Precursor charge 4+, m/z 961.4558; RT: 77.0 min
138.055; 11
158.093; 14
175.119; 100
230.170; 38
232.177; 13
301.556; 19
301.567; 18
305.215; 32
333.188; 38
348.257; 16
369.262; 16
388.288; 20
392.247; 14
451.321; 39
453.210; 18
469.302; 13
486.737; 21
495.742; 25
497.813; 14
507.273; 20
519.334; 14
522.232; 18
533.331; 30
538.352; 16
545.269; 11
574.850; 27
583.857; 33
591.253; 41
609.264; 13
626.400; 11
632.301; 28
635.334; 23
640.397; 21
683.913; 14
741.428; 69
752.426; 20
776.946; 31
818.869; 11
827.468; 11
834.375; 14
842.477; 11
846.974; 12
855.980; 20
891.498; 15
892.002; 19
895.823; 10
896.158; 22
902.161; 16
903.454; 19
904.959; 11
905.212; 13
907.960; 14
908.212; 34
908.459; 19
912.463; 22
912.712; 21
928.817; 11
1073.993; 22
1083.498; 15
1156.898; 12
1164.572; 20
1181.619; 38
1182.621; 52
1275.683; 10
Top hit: [TMTpro]-K[TMTpro]AEGATLSNATGAVES[Phospho]TSQAGDRGSVSS[Phospho]YDR selected as M+2
Est. probability: 0.15
Runners-up: [TMTpro]-K[TMTpro]AEGATLSNATGAVESTS[Phospho]QAGDRGSVSS[Phospho]YDR selected as M+2 (prob. 0.15); [TMTpro]-K[TMTpro]AEGATLSNAT[Phospho]GAVESTSQAGDRGSVSS[Phospho]YDR selected as M+2 (prob. 0.15); [TMTpro]-K[TMTpro]AEGATLSNATGAVESTSQAGDRGS[Phospho]VSS[Phospho]YDR selected as M+2 (prob. 0.15)
Observed mass: 3841.794 Da (M+2 peak)
Identified fragments (top candidate): {"y1-17": 158.093, "y1": 175.119, "intact tag": 305.215, "b1(2+)": 369.262, "y3": 453.210, "b3(2+)": 469.302, "b4(2+)": 497.813, "y4-98": 522.232, "b5(2+)": 533.331, "b6-18(2+)": 574.850, "b6(2+)": 583.857, "y5-98": 609.264, "b7(2+)": 640.397, "b8(2+)": 683.913, "b12-17(2+)": 846.974}

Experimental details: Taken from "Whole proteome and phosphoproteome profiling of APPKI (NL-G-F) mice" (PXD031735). Source organism: Mus musculus. Experimental condition: material: brain. Protease: trypsin. Measured on Q Exactive HF (HCD).